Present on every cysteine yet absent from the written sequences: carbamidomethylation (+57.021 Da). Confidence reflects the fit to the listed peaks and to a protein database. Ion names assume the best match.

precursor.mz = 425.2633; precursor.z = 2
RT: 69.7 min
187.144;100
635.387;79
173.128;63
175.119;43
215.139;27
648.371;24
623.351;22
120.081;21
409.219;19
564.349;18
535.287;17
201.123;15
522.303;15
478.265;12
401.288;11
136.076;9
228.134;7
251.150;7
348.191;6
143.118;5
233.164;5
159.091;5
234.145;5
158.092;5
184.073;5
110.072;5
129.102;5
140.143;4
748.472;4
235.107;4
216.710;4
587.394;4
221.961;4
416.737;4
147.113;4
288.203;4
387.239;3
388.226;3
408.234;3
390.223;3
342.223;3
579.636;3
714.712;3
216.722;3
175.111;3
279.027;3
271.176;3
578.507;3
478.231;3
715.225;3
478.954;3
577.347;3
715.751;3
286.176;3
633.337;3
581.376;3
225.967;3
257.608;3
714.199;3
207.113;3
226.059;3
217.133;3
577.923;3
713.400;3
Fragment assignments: y1 = 175.119, y2 = 288.203, y3 = 401.288, y4 = 564.349, y5 = 635.387, y6 = 748.472, b2 = 215.139, b3 = 286.176, y1-NH3 = 158.092, y2-NH3 = 271.176, a2 = 187.144, internal-AY-CO = 207.113, internal-AY = 235.107, internal-LAY = 348.191, Imm-Y = 136.076
Call: TLAYLLR
Estimated probability: 99%
Mods: none | Formula: C40H68N10O10 | Calculated mass: 848.5120 Da | Mass error: +0.1 ppm | Explained intensity: 47% | Cleavages seen: 6 of 6 | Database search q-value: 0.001 | Measured neutral mass: 848.512 Da

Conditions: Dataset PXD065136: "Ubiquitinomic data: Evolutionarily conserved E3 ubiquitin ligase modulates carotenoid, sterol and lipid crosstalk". The analysed material came from Phaffia rhodozyma. The sample: strain: CBS 6938; genotype: wild type; material: cells; time: 12 h culture; extract: K-ε-GG ubiquitin remnant peptide enrichment. The protease used was trypsin. Acquisition details: instrument Q Exactive HF-X, fragmentation HCD.